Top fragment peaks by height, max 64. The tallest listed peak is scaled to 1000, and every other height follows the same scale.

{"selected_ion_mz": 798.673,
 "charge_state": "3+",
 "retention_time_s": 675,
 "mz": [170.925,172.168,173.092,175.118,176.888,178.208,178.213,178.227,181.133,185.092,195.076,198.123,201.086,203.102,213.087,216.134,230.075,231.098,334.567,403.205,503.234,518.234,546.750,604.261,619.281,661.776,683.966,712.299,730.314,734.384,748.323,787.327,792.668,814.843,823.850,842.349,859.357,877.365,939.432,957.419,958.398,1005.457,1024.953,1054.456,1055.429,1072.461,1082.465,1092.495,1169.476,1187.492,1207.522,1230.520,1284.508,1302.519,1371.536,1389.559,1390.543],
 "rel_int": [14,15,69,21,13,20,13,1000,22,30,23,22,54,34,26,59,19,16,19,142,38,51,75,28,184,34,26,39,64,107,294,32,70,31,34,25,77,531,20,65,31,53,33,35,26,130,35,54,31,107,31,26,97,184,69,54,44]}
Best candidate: ETDNNRLNDDDSKEETDNNR (firm)
Theoretical neutral mass: 2392.9963 Da
Matched intensity: 63%
Measured neutral mass: 2392.997 Da
Order not shown by the fragments: E1-T2, N4-R6, L7-D9
Ions assigned: [(175.12, "y1"), (198.12, "int. SK-H2O"), (203.10, "a2"), (213.09, "b2-H2O"), (216.13, "int. SK"), (230.08, "int. DN"), (231.10, "b2"), (403.21, "y3"), (503.23, "y8^2+"), (518.23, "y4"), (546.75, "y9^2+"), (604.26, "y10^2+"), (619.28, "y5"), (661.78, "y11^2+"), (712.30, "b6-H2O"), (730.31, "b6"), (748.32, "y6"), (792.67, "precursor-H2O^3+"), (814.84, "b14-H2O^2+"), (823.85, "b14^2+"), (859.36, "y7-H2O"), (877.37, "y7"), (939.43, "b8-H2O"), (1005.46, "y8"), (1024.95, "y17^2+"), (1054.46, "b9-H2O"), (1055.43, "b9-NH3"), (1072.46, "b9"), (1082.47, "y18^2+"), (1092.50, "y9"), (1169.48, "b10-H2O"), (1187.49, "b10"), (1207.52, "y10"), (1284.51, "b11-H2O"), (1302.52, "b11"), (1371.54, "b12-H2O"), (1389.56, "b12")]

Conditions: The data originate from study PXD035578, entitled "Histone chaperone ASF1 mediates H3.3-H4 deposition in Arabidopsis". The sample material stems from Arabidopsis thaliana. Sample details: strain: Col-0; method: IP-MS, 140 min gradient, Orbitrap. Peptides were produced with trypsin as the protease. Acquired with HCD fragmentation.